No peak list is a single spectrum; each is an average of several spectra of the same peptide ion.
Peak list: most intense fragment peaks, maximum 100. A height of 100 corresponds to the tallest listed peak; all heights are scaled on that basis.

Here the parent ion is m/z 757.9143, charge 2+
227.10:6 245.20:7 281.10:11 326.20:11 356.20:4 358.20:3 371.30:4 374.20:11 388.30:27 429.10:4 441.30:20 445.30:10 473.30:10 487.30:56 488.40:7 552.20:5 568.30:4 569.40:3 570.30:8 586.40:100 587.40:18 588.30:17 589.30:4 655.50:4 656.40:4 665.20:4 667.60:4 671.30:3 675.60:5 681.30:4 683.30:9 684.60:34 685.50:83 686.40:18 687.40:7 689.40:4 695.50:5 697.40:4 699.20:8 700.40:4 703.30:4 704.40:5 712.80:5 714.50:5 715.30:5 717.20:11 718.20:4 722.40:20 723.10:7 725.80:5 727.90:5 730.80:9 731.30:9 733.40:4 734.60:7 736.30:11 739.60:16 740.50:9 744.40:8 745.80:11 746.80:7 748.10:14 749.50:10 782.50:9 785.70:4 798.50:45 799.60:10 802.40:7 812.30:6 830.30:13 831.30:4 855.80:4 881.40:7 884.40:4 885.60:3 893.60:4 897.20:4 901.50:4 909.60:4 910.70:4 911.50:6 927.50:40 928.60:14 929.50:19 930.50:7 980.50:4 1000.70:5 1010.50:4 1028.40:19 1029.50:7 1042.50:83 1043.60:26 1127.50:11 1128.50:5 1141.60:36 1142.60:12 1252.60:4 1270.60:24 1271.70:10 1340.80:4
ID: FPEVDELVVVNVR [firm, 99%]
Modifications: none | Molecular formula: C69H111N17O21 | Calculated monoisotopic mass: 1513.8140 Da | Order taken from the database: N11-V12
Assignments: 388.30 [y3+], 487.30 [y4+], 586.40 [y5+], 685.50 [y6+], 798.50 [y7+], 927.50 [y8+], 1042.50 [y9+], 1141.60 [y10+], 1270.60 [y11+], 684.60 [y12++], 245.20 [b2+], 374.20 [b3+], 473.30 [b4+], 717.20 [b6+], 830.30 [b7+], 929.50 [b8+], 1028.40 [b9+], 1127.50 [b10+], 1340.80 [b12+], 568.30 [y5-H2O+], 909.60 [y8-H2O+], 1252.60 [y11-H2O+], 227.10 [b2-H2O+], 356.20 [b3-H2O+], 570.30 [b5-H2O+], 699.20 [b6-H2O+], 812.30 [b7-H2O+], 911.50 [b8-H2O+], 1010.50 [b9-H2O+], 445.30 [a4+], 802.40 [a7+], 488.40 [y4+ 13C], 587.40 [y5+ 13C], 686.40 [y6+ 13C], 718.20 [b6+ 13C], 799.60 [y7+ 13C], 831.30 [b7+ 13C], 928.60 [y8+ 13C], 930.50 [b8+ 13C], 1029.50 [b9+ 13C], 1043.60 [y9+ 13C], 1128.50 [b10+ 13C], 1142.60 [y10+ 13C], 1271.70 [y11+ 13C]

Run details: Sample source (organism): Schizosaccharomyces pombe. Tandem mass spectra were obtained by CID. Fragment m/z values are accurate only to about 0.5.